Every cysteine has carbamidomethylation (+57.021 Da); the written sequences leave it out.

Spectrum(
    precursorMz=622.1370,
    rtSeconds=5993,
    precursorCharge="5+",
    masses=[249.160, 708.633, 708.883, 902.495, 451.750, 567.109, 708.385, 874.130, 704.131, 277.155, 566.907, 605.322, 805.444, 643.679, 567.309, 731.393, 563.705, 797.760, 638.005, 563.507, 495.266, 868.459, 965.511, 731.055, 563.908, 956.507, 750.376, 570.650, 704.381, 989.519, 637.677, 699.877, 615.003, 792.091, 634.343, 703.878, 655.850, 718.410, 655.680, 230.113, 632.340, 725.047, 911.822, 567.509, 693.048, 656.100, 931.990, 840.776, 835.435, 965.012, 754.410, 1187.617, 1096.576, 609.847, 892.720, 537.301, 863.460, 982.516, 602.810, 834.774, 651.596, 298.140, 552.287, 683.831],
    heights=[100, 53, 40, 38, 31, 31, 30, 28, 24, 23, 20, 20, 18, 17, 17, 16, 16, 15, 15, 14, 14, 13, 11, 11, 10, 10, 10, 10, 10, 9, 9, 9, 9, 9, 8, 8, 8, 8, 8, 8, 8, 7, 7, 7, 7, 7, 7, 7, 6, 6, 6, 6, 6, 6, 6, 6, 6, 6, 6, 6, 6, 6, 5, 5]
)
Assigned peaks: 605.32 = y5 | 718.41 = y6 +I | 805.44 = y7 +S | 902.50 = y8 +P | 451.75 = y8++ | 989.52 = y9 +S | 495.27 = y9++ | 552.29 = y10++ +N | 602.81 = y11++ +T | 750.38 = y14++ +HSA | 863.46 = y16++ +LI | 931.99 = y17++ +H | 982.52 = y18++ +T | 693.05 = y19+++ +I | 731.06 = y20+++ +N | 797.76 = y22+++ +SL | 874.13 = y24+++ +TQ | 911.82 = y25+++ +I | 566.91 = y26^5 +P | 277.16 = b2 +YL | 834.77 = b23+++ | 1187.62 = y22-NH3++ | 249.16 = a2 | 230.11 = internal TQ | 567.11 = y26^5 isotope | 567.31 = y26^5 2nd isotope | 567.51 = y26^5 3rd isotope | 731.39 = y20+++ isotope
Sequences that fit:
- YLPITQSLNITHLIHSATNSPSINDKTK [very strong]
Modified residues: none
Molecular formula: C137H224N38O44
Theoretical neutral mass: 3105.6459 Da
Precursor error: +0.9 ppm
Intensity explained: 53%
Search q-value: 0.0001
Protein's organism: Saccharomyces cerevisiae
Measured neutral mass: 3105.649 Da
Order taken from the database: Y1-L2, T5-Q6, S7-L8, H15-A17, N24-K28

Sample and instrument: Sampled organism(s): Saccharomyces cerevisiae. Sample conditions: treatment: anti-FLAG pull-down (bait Xrn1-FLAG); extract: SDS-PAGE in-gel tryptic digest. Proteins were proteolysed with trypsin. For these measurements the instrument was Q Exactive and fragmentation was done by HCD.